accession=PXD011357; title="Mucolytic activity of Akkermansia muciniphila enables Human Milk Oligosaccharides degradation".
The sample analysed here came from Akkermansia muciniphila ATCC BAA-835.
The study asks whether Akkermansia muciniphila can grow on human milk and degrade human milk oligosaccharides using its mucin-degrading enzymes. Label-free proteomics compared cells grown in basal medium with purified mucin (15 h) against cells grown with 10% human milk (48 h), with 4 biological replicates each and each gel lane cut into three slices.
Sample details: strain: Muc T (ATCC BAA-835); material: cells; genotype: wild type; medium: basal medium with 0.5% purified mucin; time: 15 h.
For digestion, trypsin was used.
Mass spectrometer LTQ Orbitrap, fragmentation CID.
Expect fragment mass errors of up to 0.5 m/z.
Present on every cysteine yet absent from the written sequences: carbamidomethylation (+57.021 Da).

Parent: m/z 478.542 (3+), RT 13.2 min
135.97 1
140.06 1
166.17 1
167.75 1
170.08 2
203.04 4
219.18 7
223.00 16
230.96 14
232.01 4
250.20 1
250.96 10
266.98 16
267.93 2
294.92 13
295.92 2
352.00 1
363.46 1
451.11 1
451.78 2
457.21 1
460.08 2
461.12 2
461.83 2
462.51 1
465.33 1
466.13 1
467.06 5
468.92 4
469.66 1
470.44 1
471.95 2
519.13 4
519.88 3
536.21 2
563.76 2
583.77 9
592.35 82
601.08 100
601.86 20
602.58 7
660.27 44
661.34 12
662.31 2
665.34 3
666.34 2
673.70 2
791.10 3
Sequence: SYGEKDYNNMGR (confidence 99%)
Theoretical neutral mass: 1432.6041 Da | Bond coverage: 2 of 11 | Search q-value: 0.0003 | Protein match: Uncharacterized protein (Amuc_1599, B2ULN2) | Residues the ladder does not order: S1-Y2, E4-R12
Peaks accounted for:
563.76	y9++
592.35	y10++
250.96	b2
460.08	y4-NH3
223.00	a2